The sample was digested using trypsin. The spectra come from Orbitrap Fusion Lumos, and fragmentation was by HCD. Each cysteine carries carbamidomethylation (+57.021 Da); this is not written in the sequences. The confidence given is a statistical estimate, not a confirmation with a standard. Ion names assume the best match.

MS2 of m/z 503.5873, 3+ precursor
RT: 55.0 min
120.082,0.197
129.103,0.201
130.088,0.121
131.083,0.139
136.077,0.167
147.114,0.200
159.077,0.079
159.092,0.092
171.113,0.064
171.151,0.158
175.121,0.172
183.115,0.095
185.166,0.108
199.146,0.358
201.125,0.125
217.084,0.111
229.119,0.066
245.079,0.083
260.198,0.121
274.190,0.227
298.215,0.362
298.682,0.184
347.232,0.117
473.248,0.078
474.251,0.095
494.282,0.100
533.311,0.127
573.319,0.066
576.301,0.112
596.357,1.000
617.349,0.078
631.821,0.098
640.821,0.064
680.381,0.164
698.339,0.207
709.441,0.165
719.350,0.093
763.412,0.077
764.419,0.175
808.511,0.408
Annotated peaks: 147.114 (y1), 260.198 (y2), 347.232 (y3), 533.311 (y4), 680.381 (y5), 576.301 (y9++), 640.821 (y10++), 698.339 (y11++), 229.119 (b2), 129.103 (y1-H2O), 130.088 (y1-NH3), 631.821 (y10-H2O++), 201.125 (a2), 120.082 (imm. F), 159.092 (imm. W)
Leading candidate: LDENDNKFWSLK, secure, 99%
PTMs: none; Chemical formula: C68H101N17O22; Calculated mass: 1507.7307 Da; Mass error: +6.2 ppm; Bond coverage: 8 of 11; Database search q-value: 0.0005; Observed mass: 1507.740 Da; Order not fixed by the main ion series: N4-K7